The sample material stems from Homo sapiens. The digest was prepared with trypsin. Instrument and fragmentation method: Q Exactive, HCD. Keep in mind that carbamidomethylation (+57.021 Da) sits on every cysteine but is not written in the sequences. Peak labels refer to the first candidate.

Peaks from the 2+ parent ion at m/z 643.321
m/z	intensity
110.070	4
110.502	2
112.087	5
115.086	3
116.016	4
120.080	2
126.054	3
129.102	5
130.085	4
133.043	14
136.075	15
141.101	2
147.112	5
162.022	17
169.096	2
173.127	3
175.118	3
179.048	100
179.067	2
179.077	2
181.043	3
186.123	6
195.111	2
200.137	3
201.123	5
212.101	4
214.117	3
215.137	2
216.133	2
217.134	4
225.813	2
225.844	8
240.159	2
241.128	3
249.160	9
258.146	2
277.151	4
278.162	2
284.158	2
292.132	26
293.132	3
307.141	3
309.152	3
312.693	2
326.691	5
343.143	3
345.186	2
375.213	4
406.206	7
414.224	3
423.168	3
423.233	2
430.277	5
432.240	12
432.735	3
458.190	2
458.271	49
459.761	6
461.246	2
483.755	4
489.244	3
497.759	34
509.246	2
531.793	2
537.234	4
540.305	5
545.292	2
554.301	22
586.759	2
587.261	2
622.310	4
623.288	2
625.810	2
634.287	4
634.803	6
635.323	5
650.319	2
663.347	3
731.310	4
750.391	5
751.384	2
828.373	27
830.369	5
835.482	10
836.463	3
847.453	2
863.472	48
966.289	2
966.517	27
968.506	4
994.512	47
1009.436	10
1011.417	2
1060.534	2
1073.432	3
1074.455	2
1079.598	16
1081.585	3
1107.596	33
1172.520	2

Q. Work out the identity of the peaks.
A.
m/z 179.048: y1+
m/z 292.132: y2+
m/z 423.168: y3+
m/z 828.373: y7+
m/z 201.123: b2+
m/z 458.271: b4+
m/z 326.691: b6++
m/z 863.472: b8+
m/z 432.240: b8++
m/z 994.512: b9+
m/z 497.759: b9++
m/z 1107.596: b10+
m/z 554.301: b10++
m/z 284.158: b3-H2O+
m/z 423.233: b8-H2O++
m/z 489.244: b9-NH3++
m/z 545.292: b10-H2O++
m/z 173.127: a2+
m/z 430.277: a4+
m/z 835.482: a8+
m/z 966.517: a9+
m/z 1079.598: a10+
m/z 634.803: precursor-NH3++
m/z 195.111: int. PP
m/z 212.101: int. PN
m/z 309.152: int. PPN
m/z 343.143: int. PNM
m/z 345.186: int. STR
m/z 406.206: int. PPPN
m/z 112.087: imm R-NH3
m/z 133.043: imm C(cam)

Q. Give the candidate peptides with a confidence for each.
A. LSTRPPPNMIC
P(correct): 99%
Other possibilities: n/a

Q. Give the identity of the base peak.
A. Ion y1+ is the peak at m/z 179.048: the last residue (C), charge 1+.

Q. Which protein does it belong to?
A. Bromodomain-containing protein 7 (BRD7, Q9NPI1), residues 564 to 574.

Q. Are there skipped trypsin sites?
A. No site was missed.